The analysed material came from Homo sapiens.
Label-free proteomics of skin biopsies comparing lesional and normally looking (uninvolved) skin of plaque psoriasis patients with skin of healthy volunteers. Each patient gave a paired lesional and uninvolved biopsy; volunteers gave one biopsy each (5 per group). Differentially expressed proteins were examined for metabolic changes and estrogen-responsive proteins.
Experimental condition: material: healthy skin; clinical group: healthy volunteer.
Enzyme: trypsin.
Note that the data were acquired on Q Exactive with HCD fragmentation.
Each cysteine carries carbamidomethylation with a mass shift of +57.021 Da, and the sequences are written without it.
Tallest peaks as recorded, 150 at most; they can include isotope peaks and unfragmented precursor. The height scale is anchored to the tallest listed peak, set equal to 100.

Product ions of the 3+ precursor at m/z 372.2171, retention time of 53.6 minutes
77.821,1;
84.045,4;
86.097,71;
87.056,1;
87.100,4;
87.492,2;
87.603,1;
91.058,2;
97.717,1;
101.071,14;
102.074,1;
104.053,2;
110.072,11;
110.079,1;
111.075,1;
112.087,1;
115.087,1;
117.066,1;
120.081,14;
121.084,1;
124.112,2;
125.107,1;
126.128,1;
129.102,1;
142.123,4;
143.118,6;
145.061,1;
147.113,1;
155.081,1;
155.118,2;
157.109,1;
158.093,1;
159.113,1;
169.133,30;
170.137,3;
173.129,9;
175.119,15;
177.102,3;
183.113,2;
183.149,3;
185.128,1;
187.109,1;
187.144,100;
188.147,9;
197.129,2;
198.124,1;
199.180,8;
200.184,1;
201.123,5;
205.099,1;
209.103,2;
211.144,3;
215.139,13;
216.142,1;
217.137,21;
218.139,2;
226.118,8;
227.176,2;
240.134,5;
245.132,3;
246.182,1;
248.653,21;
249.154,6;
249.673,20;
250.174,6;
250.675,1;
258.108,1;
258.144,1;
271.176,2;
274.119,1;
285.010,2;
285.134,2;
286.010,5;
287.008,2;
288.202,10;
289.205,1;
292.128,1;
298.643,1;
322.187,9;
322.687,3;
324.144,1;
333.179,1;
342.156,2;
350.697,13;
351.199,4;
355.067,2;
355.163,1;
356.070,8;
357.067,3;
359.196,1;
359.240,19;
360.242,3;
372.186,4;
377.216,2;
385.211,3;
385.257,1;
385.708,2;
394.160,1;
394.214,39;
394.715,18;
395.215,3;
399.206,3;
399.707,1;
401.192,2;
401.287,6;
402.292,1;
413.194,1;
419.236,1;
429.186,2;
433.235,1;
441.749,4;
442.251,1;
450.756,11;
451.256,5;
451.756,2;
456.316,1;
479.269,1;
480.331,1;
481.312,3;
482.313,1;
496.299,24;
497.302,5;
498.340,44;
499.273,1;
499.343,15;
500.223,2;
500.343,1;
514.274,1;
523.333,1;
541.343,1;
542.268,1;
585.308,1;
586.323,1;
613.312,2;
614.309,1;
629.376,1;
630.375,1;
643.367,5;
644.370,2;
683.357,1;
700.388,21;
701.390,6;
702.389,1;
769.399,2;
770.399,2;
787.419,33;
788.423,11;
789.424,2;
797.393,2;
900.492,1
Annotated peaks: Imm-L/I (86.097), Imm-L/I iso1 (87.100), Imm-H (110.072), Imm-H iso1 (111.075), Imm-R-NH3 (112.087), internal SG-CO (117.066), Imm-F (120.081), Imm-F iso1 (121.084), internal SG (145.061), y1-H2O (157.109), y1-NH3 (158.093), internal LS-CO (173.129), y1 (175.119), internal GF-CO (177.102), internal LS-H2O (183.113), internal AL (185.128), a2 (187.144), a2 iso1 (188.147), b2-H2O (197.129), internal LL-CO (199.180), internal LL-CO iso1 (200.184), internal LS (201.123), internal GF (205.099), internal HA (209.103), b2 (215.139), b2 iso1 (216.142), internal LL (227.176), internal LSG-H2O (240.134), y4²⁺ (248.653), y4²⁺ iso1 (249.154), internal LSG (258.144), y2-NH3 (271.176), internal SGF-H2O (274.119), internal FH (285.134), y2 (288.202), y2 iso1 (289.205), internal SGF (292.128), y5²⁺ (322.187), y5²⁺ iso1 (322.687), internal GFH (342.156), y6²⁺ (350.697), y6²⁺ iso1 (351.199), y3 (359.240), y3 iso1 (360.242), y7-H2O²⁺ (385.211), y7-H2O²⁺ iso1 (385.708), y7²⁺ (394.214), y7²⁺ iso1 (394.715), y7²⁺ iso2 (395.215), internal GFHA (413.194), internal SGFH (429.186), y8-H2O²⁺ (441.749), y8-H2O²⁺ iso1 (442.251), y8²⁺ (450.756), y8²⁺ iso1 (451.256), y8²⁺ iso2 (451.756), y4-NH3 (479.269), y4 (496.299), y4 iso1 (497.302), y5 (643.367), y5 iso1 (644.370), y6-NH3 (683.357), y6 (700.388), y6 iso1 (701.390), y6 iso2 (702.389), y7-NH3 (770.399), y7 (787.419), y7 iso1 (788.423), y7 iso2 (789.424)
Best match: TLLSGFHALR [99%]
Precursor error: -0.0 ppm | Share of listed intensity explained: 67% | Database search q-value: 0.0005 | Observed mass: 1113.629 Da